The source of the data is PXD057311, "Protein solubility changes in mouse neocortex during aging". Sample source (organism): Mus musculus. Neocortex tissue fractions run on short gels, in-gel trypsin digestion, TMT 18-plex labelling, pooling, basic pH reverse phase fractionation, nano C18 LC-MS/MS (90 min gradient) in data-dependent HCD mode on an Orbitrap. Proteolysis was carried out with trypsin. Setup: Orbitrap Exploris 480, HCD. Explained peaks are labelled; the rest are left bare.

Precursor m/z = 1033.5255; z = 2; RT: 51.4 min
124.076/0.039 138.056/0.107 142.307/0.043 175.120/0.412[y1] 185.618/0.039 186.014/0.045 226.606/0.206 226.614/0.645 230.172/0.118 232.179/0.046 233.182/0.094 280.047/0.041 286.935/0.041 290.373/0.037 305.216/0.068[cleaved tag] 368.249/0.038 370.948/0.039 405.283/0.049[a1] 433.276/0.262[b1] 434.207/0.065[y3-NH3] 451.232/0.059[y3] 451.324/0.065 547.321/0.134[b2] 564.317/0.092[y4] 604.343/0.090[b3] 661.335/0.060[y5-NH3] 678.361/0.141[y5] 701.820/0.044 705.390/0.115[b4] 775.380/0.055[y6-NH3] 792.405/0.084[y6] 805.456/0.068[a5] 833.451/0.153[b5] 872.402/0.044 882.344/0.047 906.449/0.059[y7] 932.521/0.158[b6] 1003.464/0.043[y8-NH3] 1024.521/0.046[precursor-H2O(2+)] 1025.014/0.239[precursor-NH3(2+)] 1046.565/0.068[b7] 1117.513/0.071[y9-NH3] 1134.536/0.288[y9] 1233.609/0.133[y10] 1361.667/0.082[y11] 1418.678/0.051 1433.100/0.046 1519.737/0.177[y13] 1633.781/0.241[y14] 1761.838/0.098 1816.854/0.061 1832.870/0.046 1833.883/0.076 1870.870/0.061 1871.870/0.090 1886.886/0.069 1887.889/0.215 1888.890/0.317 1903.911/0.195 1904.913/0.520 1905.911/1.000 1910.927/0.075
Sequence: (tmtpro)-QNGTQVNNNNNIFER
Assignment confidence: confident
Modifications: a TMTpro tag on the N-terminus; Formula: C79[13C]7H137N27[15N]2O30; Calculated mass: 2065.0262 Da; Error: +5.0 ppm; Taxon: Mus musculus; Neutral mass: 2065.036 Da; Order not shown by the fragments: F13-E14